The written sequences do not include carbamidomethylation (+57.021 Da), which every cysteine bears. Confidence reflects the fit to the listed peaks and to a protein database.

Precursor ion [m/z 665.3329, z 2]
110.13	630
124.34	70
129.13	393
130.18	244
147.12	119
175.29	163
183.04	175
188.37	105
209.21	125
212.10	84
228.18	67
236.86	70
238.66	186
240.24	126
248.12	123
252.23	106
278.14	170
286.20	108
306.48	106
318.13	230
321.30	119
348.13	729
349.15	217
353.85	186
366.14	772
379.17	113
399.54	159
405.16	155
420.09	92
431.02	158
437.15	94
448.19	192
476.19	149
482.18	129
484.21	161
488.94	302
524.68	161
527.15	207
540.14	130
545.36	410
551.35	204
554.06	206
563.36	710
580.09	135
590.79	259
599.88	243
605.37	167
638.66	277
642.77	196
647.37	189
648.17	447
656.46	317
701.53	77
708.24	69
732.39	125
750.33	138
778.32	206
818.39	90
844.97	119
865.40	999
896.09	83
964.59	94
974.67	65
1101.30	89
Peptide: NNHVSSKPSTMK (prob. 99%)
Modifications: none
Bonds covered: 8 of 11
Peak assignments: 147.12 is y1; 278.14 is y2; 379.17 is y3; 563.36 is y5; 778.32 is y7; 865.40 is y8; 964.59 is y9; 551.35 is y10²⁺; 366.14 is b3; 129.13 is y1-H2O; 212.10 is b2-NH3; 348.13 is b3-H2O; 750.33 is b7-NH3; 437.15 is a4; 448.19 is b4-NH3 or y4-H2O; 656.46 is parent-H2O²⁺; 110.13 is imm. H

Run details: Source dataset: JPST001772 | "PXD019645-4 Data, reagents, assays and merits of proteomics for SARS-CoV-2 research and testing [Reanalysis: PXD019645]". Digest: trypsin. The experiment used Orbitrap Fusion Lumos as its mass spectrometer. The fragment scans are low resolution (about ±0.5 m/z).